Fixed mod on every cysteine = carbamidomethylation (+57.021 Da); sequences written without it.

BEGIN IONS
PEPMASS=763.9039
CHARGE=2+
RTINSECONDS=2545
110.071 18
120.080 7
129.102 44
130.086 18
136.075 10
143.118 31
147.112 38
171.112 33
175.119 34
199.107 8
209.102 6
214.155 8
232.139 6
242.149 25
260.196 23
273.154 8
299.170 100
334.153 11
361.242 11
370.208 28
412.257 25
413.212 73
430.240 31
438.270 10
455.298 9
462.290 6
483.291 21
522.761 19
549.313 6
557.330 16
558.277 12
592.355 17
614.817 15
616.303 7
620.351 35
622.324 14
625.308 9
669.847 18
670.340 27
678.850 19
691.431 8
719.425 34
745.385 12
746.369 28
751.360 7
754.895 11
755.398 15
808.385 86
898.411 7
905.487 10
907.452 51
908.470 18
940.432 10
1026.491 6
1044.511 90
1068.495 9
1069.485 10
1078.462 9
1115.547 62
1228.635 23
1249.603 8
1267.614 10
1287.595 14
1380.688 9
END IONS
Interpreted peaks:
110.071	Imm-H
129.102	y_1-H2O
130.086	y_1-NH3
143.118	a_2
147.112	y_1
171.112	b_2
209.102	int AH
214.155	int IQ-CO
242.149	int IQ
260.196	y_2
299.170	b_3
361.242	y_3
412.257	b_4
455.298	a_5
462.290	y_4
483.291	b_5
522.761	y_9(2+)
558.277	y_10(2+)
592.355	a_6
614.817	y_11(2+)
620.351	b_6
622.324	y_5
625.308	b_12-H2O(2+)
669.847	y_12-H2O(2+)
670.340	y_12-NH3(2+)
678.850	y_12(2+)
719.425	b_7
751.360	y_6
754.895	parent-H2O(2+)
755.398	parent-H2O(2+) 13C
808.385	y_7
905.487	b_9
907.452	y_8
1026.491	y_9-H2O
1044.511	y_9
1115.547	y_10
1228.635	y_11
1249.603	b_12-H2O
1267.614	b_12
1380.688	b_13
ID: GIQLAHVGECTTLK (very high)
Chemical formula: C65H111N19O21S | Intensity explained: 73% | Backbone bonds with an ion: 12 of 13 | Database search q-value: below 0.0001 | Protein match: Kazal-like domain-containing protein (100118593, A0A7M7HE12) | Location: 322-335 | Measured neutral mass: 1525.793 Da | Order taken from the database: G1-I2

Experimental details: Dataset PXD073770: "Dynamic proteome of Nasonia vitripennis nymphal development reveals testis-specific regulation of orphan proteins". The sample was sourced from Nasonia vitripennis. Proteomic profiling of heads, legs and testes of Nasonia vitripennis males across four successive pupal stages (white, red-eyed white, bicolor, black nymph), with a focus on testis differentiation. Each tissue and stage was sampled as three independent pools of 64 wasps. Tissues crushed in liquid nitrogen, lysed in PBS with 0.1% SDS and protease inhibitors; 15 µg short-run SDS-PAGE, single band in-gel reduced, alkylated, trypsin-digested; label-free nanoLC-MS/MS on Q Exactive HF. Enzyme used for proteolysis: trypsin. Spectra from Q Exactive HF.